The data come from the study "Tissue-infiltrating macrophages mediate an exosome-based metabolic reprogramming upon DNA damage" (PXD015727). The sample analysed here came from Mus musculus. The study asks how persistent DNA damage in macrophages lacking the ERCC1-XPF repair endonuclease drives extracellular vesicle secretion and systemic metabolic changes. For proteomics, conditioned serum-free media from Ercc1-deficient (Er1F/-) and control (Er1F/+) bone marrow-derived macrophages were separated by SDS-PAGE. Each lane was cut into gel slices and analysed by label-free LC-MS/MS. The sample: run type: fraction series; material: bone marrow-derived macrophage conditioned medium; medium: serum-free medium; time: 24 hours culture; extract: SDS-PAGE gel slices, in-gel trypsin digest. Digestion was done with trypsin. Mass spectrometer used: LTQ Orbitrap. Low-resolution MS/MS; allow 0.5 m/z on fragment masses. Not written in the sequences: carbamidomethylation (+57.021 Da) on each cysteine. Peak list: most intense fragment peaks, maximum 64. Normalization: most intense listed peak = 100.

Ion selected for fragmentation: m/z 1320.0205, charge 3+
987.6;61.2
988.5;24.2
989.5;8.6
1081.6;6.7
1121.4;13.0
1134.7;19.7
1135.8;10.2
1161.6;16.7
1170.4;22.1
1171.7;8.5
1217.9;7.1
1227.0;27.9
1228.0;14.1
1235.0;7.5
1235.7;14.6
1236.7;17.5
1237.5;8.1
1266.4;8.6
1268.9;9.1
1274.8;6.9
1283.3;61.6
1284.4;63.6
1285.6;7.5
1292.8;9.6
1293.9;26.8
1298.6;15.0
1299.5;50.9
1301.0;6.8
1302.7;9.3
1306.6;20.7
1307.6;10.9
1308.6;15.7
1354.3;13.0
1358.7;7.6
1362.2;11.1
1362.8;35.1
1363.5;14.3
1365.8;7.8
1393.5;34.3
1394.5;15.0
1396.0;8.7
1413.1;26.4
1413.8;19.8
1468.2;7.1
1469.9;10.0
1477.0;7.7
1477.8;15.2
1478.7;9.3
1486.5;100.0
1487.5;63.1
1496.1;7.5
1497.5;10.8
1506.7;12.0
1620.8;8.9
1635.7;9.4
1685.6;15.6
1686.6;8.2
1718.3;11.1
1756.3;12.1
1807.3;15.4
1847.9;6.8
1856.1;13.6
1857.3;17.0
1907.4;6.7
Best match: GFKDQIYDIFQKLNSNTQVVLLSATM[Oxidation]PSDVLEVTK
Assignment confidence: good, 90%
Other contenders: none found
Mods: oxidation on M26; Elemental formula: C177H285N43O57S; Theoretical neutral mass: 3957.0445 Da; Precursor mass error: -1.2 ppm; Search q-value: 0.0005; From protein: Eukaryotic initiation factor 4A-I (Eif4a1, P60843); Residues: 191-225; Species: Mus musculus; Measured neutral mass: 3957.040 Da
Annotation: 1486.5 b26++, 1283.3 b22++, 987.6 y9, 1393.5 y13, 1227.0 b21++, 1413.1 b25++, 988.5 y9 13C, 1170.4 b20++, 1306.6 y12, 1134.7 y10, 1685.6 b30++, 1394.5 y13 13C, 1235.7 y11, 1856.1 b33++, 1756.3 y31++, 1506.7 y14, 1362.2 b24++, 1307.6 y12 13C, 1135.8 y10 13C, 1635.7 y29++ or b29++, 1301.0 y34+++